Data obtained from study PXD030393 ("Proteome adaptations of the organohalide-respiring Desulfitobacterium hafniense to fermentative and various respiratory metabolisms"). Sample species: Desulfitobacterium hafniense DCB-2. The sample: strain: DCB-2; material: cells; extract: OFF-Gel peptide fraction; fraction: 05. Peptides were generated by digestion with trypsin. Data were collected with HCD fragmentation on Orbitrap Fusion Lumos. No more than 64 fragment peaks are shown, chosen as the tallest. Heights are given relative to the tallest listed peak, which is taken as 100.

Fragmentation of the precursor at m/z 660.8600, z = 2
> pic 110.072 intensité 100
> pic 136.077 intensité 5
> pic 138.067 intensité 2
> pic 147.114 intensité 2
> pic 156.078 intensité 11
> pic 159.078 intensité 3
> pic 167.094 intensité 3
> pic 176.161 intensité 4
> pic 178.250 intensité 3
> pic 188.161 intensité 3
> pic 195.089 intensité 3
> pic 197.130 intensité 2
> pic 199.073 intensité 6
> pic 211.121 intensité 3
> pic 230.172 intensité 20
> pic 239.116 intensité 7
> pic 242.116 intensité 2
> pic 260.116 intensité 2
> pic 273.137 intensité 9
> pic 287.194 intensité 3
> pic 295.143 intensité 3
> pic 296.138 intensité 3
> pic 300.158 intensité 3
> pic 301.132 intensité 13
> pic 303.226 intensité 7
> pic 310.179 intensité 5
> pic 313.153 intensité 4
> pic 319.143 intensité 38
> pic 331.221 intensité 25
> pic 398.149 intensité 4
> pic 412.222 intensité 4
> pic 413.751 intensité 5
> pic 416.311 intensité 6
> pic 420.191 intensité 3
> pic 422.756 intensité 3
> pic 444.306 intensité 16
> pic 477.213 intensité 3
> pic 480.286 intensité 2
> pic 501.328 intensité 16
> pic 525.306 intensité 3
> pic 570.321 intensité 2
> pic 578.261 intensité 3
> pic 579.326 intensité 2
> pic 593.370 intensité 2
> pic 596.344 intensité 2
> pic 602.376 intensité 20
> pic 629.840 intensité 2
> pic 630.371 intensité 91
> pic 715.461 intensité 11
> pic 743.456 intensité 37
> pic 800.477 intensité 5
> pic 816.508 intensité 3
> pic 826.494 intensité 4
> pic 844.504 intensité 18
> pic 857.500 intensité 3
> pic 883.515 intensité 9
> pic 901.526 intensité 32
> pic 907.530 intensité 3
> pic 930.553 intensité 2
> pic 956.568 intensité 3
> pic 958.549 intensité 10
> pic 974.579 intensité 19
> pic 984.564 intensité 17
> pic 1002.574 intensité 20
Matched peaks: Imm-H at 110.072, Imm-Y at 136.077, TG internal at 159.078, TH-CO internal at 211.121, whole tag at 230.172, TH internal at 239.116, GTH internal at 296.138, IGE internal at 300.158, y2-H2O at 301.132, a1 at 303.226, y2 at 319.143, b1 at 331.221, a2 at 416.311, y3 at 420.191, b2 at 444.306, y4 at 477.213, b3 at 501.328, b9²⁺ at 570.321, y5 at 578.261, a4 at 602.376, b4 at 630.371, a5 at 715.461, b5 at 743.456, a6 at 816.508, b6-H2O at 826.494, b6 at 844.504, b7-H2O at 883.515, b7 at 901.526, a8 at 974.579, b8-H2O at 984.564, b8 at 1002.574
Leading candidate: [TMT6plex]-TIGEITGTHY
Confidence: 99%
Molecular formula: C56[13C]4H94N13[15N]O19
Calculated monoisotopic mass: 1319.6924 Da
Mass error: +9.9 ppm
Bonds covered: 9 of 9
Protein's organism: Desulfitobacterium hafniense
Precursor neutral mass: 1319.705 Da
Cleavage: one end was not made by the enzyme
Stretches of unproven order: none